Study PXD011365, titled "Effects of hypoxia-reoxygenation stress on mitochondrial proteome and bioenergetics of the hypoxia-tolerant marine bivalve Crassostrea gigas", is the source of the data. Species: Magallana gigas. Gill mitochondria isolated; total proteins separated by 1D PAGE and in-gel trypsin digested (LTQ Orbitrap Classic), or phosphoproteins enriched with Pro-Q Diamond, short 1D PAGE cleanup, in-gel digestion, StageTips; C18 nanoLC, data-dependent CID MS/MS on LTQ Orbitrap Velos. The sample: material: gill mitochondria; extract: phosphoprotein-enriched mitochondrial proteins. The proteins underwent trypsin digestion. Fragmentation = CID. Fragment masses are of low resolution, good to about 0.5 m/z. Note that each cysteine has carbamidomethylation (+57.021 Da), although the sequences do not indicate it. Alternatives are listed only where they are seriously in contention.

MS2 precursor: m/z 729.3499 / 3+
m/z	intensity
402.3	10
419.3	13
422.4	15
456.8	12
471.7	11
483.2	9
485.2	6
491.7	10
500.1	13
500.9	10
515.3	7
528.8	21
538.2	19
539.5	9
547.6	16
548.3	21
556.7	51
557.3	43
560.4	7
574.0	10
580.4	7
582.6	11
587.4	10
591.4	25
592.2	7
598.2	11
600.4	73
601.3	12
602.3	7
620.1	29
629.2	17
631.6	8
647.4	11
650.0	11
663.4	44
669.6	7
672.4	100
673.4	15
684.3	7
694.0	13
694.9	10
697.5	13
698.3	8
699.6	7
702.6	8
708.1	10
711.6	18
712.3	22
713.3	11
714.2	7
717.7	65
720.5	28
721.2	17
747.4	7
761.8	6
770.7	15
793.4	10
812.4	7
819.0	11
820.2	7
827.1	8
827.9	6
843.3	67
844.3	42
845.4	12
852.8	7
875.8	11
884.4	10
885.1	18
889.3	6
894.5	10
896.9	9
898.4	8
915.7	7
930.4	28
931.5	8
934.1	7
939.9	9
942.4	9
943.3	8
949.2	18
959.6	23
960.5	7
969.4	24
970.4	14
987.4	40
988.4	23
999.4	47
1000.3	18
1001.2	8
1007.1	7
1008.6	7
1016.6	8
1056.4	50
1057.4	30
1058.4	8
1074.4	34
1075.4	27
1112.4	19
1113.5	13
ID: HLYTSPNEGISGSPVDLEDR
Estimated confidence: 0.99
Formula: C93H144N26O35; Calculated monoisotopic mass: 2185.0287 Da; Matched intensity: 41%; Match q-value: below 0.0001; Observed mass: 2185.028 Da; Residues whose order the peaks leave open: H1-T4, S5-E8, P14-V15, D16-L17, E18-R20
Peak assignments:
471.7  b8++
500.1  b9++
515.3  b4
556.7  b10++
600.4  b11++
647.4  y5
663.4  b13-H2O++
672.4  b13++
843.3  y7
844.3  y7 isotope
884.4  b17++
930.4  y8
931.5  y8 isotope
942.4  b8
969.4  y9-H2O
987.4  y9
988.4  y9 isotope
999.4  b9
1000.3  b9 isotope
1074.4  y10
1075.4  y10 isotope
1112.4  b10
1113.5  b10 isotope